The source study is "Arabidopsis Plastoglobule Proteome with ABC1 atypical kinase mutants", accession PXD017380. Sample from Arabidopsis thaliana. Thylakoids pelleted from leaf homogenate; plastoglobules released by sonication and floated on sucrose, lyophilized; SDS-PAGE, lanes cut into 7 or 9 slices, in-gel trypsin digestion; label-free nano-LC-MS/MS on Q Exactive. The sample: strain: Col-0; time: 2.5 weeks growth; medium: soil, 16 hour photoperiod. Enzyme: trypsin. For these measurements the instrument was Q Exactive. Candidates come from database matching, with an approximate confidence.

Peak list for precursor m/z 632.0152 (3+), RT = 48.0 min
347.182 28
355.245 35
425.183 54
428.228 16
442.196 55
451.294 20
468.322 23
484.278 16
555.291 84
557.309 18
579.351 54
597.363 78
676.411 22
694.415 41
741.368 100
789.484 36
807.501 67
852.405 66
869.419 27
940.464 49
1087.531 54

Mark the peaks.
442.196 (y4); 555.291 (y5 +I); 741.368 (y6 +W); 869.419 (y7 +Q); 940.464 (y8 +A); 1087.531 (y9 +F); 468.322 (b4); 597.363 (b5 +E); 694.415 (b6 +P); 807.501 (b7 +I); 425.183 (y4-17); 852.405 (y7-17); 451.294 (b4-17); 579.351 (b5-18); 676.411 (b6-18); 789.484 (b7-18); 428.228 (internal-QWI); 557.309 (internal-PIFAQ)

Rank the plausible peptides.
QILIEPIFAQWIQSAH
Reliability: confident

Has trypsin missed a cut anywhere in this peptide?
It has none.

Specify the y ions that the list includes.
y4, y5, y6, y7, y8 and y9.

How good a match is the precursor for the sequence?
Compared with the calculated m/z (632.0122), the error amounts to +4.7 ppm.